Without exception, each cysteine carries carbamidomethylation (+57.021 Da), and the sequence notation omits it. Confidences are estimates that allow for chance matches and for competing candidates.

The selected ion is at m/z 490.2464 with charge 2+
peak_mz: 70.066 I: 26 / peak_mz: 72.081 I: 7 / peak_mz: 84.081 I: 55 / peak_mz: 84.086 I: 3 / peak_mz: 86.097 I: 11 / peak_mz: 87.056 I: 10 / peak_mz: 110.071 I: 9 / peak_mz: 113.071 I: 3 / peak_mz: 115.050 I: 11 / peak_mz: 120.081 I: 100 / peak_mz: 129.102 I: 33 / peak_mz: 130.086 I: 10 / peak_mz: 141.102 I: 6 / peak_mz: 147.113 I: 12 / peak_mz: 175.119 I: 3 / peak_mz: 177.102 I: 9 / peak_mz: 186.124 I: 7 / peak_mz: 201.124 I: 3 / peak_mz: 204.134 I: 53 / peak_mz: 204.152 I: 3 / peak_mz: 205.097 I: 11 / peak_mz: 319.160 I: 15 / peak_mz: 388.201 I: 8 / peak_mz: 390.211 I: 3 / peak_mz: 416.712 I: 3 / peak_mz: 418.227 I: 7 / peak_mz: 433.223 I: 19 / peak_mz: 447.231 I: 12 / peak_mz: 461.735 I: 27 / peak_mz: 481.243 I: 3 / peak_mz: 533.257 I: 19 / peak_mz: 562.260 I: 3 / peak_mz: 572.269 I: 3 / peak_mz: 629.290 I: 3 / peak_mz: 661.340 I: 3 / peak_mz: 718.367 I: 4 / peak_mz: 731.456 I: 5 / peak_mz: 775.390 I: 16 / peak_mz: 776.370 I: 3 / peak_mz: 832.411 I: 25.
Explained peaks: y1 +K (147.113), y2 +G (204.134), y3 +D (319.160), y4 +V (418.227), y5 +D (533.257), y6 +K[+114.0429] (775.390), y6^2 (388.201), y7 +G (832.411), y7^2 (416.712), b2 +FG (205.097), b3 +K[+114.0429] (447.231), b4 +D (562.260), b5 +V (661.340), y1-H2O (129.102), y1-NH3 (130.086), y2-H2O (186.124), a2 (177.102), precursor-H2O^2 (481.243), internal-K[+114.0429]DVD (572.269), imm. V (72.081), imm. K-NH3 (84.081), imm. F (120.081)
Match: FGK[+114.0429]DVDGK
Estimated confidence: 0.99
Not ruled out: none found
Modified residues: a diglycine remnant of ubiquitin on K3
Error: +1.2 ppm
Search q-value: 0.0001
Protein: General transcription and DNA repair factor IIH helicase subunit XPD (Ercc2, O08811)
Residues: 126-133
Taxon: Mus musculus
Observed mass: 978.478 Da

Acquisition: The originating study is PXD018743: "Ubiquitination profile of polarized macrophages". Derived from Mus musculus. Urea lysis, DTT reduction, iodoacetamide alkylation, trypsin digestion, C18 desalting, K-ε-GG antibody enrichment (PTMScan); nanoLC on 30 cm C18 column, Q Exactive Plus data-dependent top 10, positive mode. Sample conditions: material: macrophages; treatment: interleukin-4; extract: K-ε-GG ubiquitin remnant peptide enrichment. Cleavage enzyme: trypsin. Fragmented using HCD.